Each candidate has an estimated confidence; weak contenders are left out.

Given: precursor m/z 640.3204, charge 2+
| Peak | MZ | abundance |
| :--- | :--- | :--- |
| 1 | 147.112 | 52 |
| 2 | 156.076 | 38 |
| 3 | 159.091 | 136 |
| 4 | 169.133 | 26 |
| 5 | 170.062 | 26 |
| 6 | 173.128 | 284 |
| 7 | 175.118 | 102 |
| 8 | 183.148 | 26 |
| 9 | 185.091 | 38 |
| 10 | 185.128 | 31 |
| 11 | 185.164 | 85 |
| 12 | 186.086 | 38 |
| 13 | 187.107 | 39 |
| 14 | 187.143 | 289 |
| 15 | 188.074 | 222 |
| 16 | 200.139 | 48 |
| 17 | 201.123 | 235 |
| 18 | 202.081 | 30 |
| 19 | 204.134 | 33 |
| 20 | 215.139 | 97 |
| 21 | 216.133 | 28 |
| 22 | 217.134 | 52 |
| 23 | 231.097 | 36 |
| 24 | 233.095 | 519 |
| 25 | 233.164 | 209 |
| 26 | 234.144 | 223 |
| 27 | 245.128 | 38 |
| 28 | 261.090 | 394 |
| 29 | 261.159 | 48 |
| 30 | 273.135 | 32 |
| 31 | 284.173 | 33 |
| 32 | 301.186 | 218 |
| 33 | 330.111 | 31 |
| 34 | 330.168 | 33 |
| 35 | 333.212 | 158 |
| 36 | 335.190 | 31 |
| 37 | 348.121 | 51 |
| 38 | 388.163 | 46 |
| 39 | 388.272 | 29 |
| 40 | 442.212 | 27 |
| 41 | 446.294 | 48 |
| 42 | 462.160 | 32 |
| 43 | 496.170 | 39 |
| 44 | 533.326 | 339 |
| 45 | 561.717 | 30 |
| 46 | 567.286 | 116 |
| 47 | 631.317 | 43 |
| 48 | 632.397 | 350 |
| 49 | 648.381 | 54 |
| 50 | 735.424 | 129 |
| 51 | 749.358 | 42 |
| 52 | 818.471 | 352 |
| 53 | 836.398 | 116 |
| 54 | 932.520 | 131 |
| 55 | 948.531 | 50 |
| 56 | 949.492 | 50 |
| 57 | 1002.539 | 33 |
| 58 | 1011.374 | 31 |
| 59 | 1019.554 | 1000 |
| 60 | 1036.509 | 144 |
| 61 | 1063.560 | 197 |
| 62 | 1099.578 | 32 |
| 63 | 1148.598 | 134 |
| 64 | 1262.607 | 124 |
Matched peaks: 147.112 y1; 159.091 W immonium; 173.128 internal-SL-28; 187.107 internal-VS; 201.123 internal-SL; 202.081 internal-SN; 216.133 y2-18; 233.095 a2; 234.144 y2; 261.090 b2; 330.111 b3-18; 333.212 y3; 348.121 b3; 388.163 internal-SNW; 446.294 y4; 462.160 b4; 533.326 y5; 631.317 precursor-18^2; 632.397 y6; 818.471 y7; 932.520 y8; 1002.539 y9-17; 1019.554 y9; 1148.598 y10
Proposed sequence: MESNWVSLVSK
Confidence in the match: 99%
Close rivals: n/a
Calculated monoisotopic mass: 1278.6278 Da
Cleavages seen: 10 of 10
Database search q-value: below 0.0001
Protein match: Pre-mRNA-splicing factor SPF27 (BCAS2, O75934)
Location: 181-191
Neutral mass: 1278.626 Da
Cleavage: one end was not made by the enzyme
Residues whose order the peaks leave open: none

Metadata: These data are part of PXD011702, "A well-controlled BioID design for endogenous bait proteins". The material is from Homo sapiens. Sample conditions: strain: HCT116; material: cells; treatment: doxorubicin and biotin; dose: doxorubicin 1 µM; biotin 50 µM; time: 24 h; medium: McCoy's 5A with dialyzed FBS; extract: streptavidin enrichment of biotinylated proteins. Proteins were proteolysed with trypsin. The peptides were measured on Q Exactive. Multiply charged fragments may be listed at their singly charged m/z, since the data were charge-deconvoluted.